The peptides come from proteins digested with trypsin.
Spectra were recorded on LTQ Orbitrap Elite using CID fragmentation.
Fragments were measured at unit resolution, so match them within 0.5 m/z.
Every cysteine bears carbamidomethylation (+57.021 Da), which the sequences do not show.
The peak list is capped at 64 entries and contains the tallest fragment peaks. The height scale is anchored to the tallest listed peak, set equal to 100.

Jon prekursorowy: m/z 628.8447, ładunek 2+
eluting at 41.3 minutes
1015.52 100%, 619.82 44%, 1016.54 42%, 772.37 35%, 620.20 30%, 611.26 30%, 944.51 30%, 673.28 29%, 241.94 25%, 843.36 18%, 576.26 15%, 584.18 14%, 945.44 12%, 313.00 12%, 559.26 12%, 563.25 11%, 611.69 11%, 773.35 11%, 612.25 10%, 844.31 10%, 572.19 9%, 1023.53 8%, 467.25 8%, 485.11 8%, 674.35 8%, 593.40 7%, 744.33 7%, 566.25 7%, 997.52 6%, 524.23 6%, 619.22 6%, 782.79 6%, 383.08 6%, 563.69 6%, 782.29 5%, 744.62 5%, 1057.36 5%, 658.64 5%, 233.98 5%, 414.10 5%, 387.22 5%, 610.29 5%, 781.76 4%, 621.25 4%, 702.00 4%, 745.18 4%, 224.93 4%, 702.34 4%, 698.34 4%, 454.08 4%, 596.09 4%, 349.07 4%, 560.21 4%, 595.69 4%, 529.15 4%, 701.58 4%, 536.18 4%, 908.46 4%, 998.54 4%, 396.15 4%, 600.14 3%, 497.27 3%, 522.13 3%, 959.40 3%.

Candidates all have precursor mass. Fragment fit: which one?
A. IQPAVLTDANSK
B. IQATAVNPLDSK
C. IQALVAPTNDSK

B - IQATAVNPLDSK.

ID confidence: 99%
Assignments:
233.98 → y2+
349.07 → y3+
559.26 → y5+
673.28 → y6+
772.37 → y7+
843.36 → y8+
944.51 → y9+
1015.52 → y10+
572.19 → y11++
241.94 → b2+
313.00 → b3+
414.10 → b4+
485.11 → b5+
584.18 → b6+
698.34 → b7+
908.46 → b9+
1023.53 → b10+
997.52 → y10-H2O+
563.25 → y11-H2O++
396.15 → b4-H2O+
467.25 → b5-H2O+
566.25 → b6-H2O+
619.82 → parent-H2O++
560.21 → y5+ 13C
674.35 → y6+ 13C
773.35 → y7+ 13C
844.31 → y8+ 13C
945.44 → y9+ 13C
1016.54 → y10+ 13C